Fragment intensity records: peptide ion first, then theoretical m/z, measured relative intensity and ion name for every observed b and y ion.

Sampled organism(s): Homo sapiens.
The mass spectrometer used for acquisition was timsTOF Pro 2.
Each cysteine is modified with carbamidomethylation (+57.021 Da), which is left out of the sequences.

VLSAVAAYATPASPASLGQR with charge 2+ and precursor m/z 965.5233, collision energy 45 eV
<pre>
360.20: 56 <y3>
470.30: 50 <b5>
473.28: 49 <y4>
541.33: 56 <b6>
560.32: 26 <y5>
612.37: 60 <b7>
631.35: 42 <y6>
728.40: 47 <y7>
775.43: 31 <b8>
846.47: 100 <b9>
886.47: 24 <y9>
947.52: 28 <b10>
983.53: 43 <y10>
1084.57: 68 <y11>
1155.61: 28 <y12>
1202.64: 30 <b13>
1318.68: 31 <y13>
1389.71: 30 <y14>
1460.75: 34 <y15>
</pre>

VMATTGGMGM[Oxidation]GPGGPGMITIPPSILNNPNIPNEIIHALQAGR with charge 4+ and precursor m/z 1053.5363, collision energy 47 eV
<pre>
302.15: 83 <b3>
403.20: 91 <b4>
561.27: 22 <b6>
611.34: 9 <y11 2+>
953.39: 55 <b10>
1010.41: 66 <b11>
1092.60: 79 <y20 2+>
1164.48: 56 <b13>
1189.65: 100 <y22 2+>
1221.51: 73 <b14>
1375.58: 55 <b16>
1506.62: 35 <b17>
1642.90: 49 <y15>
</pre>

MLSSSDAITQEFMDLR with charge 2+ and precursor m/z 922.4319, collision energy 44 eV
<pre>
419.20: 53 <b4>
534.27: 66 <y4>
681.34: 38 <y5>
692.29: 41 <b7>
805.38: 55 <b8>
810.38: 66 <y6>
906.42: 8 <b9>
938.44: 100 <y7>
1039.49: 79 <y8>
1152.57: 43 <y9>
1223.61: 46 <y10>
1338.64: 16 <y11>
1512.70: 60 <y13>
</pre>

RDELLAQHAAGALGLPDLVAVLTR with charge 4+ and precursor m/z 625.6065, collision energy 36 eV
<pre>
276.17: 18 <y2>
389.25: 7 <y3>
401.18: 10 <b3>
413.72: 22 <b7 2+>
482.25: 24 <b8 2+>
488.32: 11 <y4>
492.30: 13 <y9 2+>
514.26: 11 <b4>
517.77: 18 <b9 2+>
553.29: 14 <b10 2+>
559.36: 70 <y5>
581.80: 75 <b11 2+>
617.32: 54 <b12 2+>
627.35: 13 <b5>
658.42: 100 <y6>
673.86: 21 <b13 2+>
698.38: 9 <b6>
702.37: 57 <b14 2+>
758.92: 27 <b15 2+>
771.51: 14 <y7>
826.44: 23 <b7>
864.96: 26 <b17 2+>
886.54: 13 <y8>
921.50: 11 <b18 2+>
963.50: 19 <b8>
983.59: 24 <y9>
1034.54: 7 <b9>
1096.67: 1 <y10>
1105.57: 13 <b10>
1153.69: 8 <y11>
1233.63: 7 <b12>
1403.74: 9 <b14>
</pre>

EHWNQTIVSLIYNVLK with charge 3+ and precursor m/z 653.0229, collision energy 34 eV
<pre>
453.19: 77 <b3>
473.31: 46 <y4>
548.26: 68 <b9 2+>
636.37: 100 <y5>
695.29: 67 <b5>
749.46: 50 <y6>
796.34: 47 <b6>
862.54: 76 <y7>
909.42: 36 <b7>
949.57: 47 <y8>
1008.49: 28 <b8>
1048.64: 26 <y9>
1095.52: 44 <b9>
1161.72: 70 <y10>
</pre>

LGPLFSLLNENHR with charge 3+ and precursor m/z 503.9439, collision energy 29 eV
<pre>
268.17: 80 <b3>
278.14: 62 <y4 2+>
312.18: 65 <y2>
335.16: 80 <y5 2+>
381.25: 32 <b4>
426.22: 58 <y3>
448.24: 72 <y7 2+>
491.76: 57 <y8 2+>
528.32: 27 <b5>
555.26: 45 <y4>
565.29: 65 <y9 2+>
615.35: 39 <b6>
621.83: 59 <y10 2+>
669.31: 67 <y5>
670.36: 85 <y11 2+>
698.87: 43 <y12 2+>
728.43: 37 <b7>
782.39: 56 <y6>
895.47: 29 <y7>
982.51: 68 <y8>
1129.57: 100 <y9>
1242.66: 25 <y10>
</pre>